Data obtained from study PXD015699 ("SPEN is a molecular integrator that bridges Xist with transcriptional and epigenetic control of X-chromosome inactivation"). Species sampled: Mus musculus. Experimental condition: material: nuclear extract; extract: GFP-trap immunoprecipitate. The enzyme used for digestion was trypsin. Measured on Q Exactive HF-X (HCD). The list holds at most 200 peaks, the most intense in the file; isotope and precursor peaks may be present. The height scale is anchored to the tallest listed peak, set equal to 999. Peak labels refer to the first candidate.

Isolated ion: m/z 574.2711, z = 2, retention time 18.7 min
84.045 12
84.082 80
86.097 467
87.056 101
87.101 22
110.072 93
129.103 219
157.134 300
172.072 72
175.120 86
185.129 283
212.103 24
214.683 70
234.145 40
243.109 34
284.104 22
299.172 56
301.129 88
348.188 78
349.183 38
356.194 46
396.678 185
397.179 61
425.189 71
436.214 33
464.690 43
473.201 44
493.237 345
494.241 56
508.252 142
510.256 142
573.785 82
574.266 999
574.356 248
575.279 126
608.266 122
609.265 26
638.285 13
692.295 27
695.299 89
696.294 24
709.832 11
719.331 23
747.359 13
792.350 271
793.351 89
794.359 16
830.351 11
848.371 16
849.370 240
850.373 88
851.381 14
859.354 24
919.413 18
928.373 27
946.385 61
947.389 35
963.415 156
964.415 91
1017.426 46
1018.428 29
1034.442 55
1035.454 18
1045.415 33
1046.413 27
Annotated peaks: immonium L/I 86.097; immonium N 87.056; immonium L/I 13C 87.101; a2 157.134; int(NG) 172.072; y1 175.120; b2 185.129; int(ANG) 243.109; b3 299.172; y3 349.183; b4 356.194; y8²⁺ 396.678; y8²⁺ 13C 397.179; y9²⁺ 425.189; y4 436.214; y10-H2O²⁺ 473.201; y5 493.237; y5 13C 494.241; y6 608.266; y6 13C 609.265; b7-NH3 638.285; y7 695.299; y8 792.350; y8 13C 793.351; y8 13C2 794.359; y9 849.370; y9 13C 850.373; y9 13C2 851.381; y10-NH3 946.385; y10-NH3 13C 947.389; y10 963.415; y10 13C 964.415; y11-NH3 1017.426; y11-NH3 13C 1018.428; y11 1034.442; y11 13C 1035.454
Interpretation: LANGPSN(+0.98)GSSSR
How sure: confident
Precursor mass error: +1.0 ppm | Share of listed intensity explained: 58% | Bond coverage: 10 of 11 | Protein's organism: Mus musculus | Order taken from the database: none